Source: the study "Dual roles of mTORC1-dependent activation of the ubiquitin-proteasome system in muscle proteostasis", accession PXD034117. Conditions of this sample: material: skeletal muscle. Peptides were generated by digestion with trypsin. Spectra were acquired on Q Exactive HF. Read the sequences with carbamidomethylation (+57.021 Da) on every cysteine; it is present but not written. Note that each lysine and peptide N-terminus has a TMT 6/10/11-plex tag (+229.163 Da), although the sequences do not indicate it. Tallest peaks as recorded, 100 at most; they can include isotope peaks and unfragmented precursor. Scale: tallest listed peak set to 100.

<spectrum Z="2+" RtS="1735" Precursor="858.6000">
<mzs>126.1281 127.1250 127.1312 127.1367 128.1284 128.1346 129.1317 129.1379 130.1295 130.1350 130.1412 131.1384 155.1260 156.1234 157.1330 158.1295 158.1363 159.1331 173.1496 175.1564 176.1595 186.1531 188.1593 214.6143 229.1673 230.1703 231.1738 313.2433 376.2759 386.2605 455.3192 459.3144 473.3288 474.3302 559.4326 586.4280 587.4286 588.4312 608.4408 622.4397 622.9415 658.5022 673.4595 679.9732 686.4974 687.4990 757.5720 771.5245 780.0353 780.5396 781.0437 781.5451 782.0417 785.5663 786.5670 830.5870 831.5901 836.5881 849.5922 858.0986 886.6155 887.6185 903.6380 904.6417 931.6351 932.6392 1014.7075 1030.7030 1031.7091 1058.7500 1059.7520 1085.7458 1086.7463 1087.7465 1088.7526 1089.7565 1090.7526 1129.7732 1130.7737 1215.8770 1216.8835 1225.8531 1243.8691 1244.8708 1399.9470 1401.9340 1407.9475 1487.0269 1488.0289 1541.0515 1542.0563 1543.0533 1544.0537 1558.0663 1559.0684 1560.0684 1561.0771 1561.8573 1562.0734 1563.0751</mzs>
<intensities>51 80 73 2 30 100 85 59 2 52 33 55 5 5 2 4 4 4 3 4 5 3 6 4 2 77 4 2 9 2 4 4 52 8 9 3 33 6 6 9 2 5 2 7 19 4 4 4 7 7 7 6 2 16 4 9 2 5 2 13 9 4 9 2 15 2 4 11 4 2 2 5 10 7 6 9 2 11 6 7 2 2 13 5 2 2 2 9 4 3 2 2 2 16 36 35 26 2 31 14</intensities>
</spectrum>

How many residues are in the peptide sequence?
Its length is 7 residues.

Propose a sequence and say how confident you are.
KVVTKPK 99%

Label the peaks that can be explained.
376.2759 = y1+ | 473.3288 = y2+ | 830.5870 = y3+ | 931.6351 = y4+ | 1030.7030 = y5+ | 1129.7732 = y6+ | 587.4286 = b1+ | 686.4974 = b2+ | 785.5663 = b3+ | 886.6155 = b4+ | 1243.8691 = b5+ | 622.4397 = b5++ | 455.3192 = y2-H2O+ | 1225.8531 = b5-H2O+ | 559.4326 = a1+ | 658.5022 = a2+ | 757.5720 = a3+ | 1215.8770 = a5+ | 849.5922 = p-H2O++ | 230.1703 = intact tag | 126.1281 = reporter | 127.1250 = reporter | 127.1312 = reporter | 127.1367 = reporter | 128.1284 = reporter | 128.1346 = reporter | 129.1317 = reporter | 129.1379 = reporter | 130.1295 = reporter | 130.1350 = reporter | 130.1412 = reporter | 131.1384 = reporter | 231.1738 = intact tag isotope | 474.3302 = y2+ isotope | 588.4312 = b1+ isotope | 622.9415 = b5++ isotope | 687.4990 = b2+ isotope | 786.5670 = b3+ isotope | 831.5901 = y3+ isotope | 887.6185 = b4+ isotope | 932.6392 = y4+ isotope | 1031.7091 = y5+ isotope | 1130.7737 = y6+ isotope | 1216.8835 = a5+ isotope | 1244.8708 = b5+ isotope

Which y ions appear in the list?
y1, y2, y3, y4, y5 and y6.

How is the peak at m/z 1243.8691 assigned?
The peak at m/z 1243.8691 is assigned to b5+, which represents the first 5 residues (KVVTK), charge 1+.

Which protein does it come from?
Titin (Ttn, A2ASS6), residues 9883 to 9889.

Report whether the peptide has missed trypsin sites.
Missed cleavages: 1; C-terminal to K1.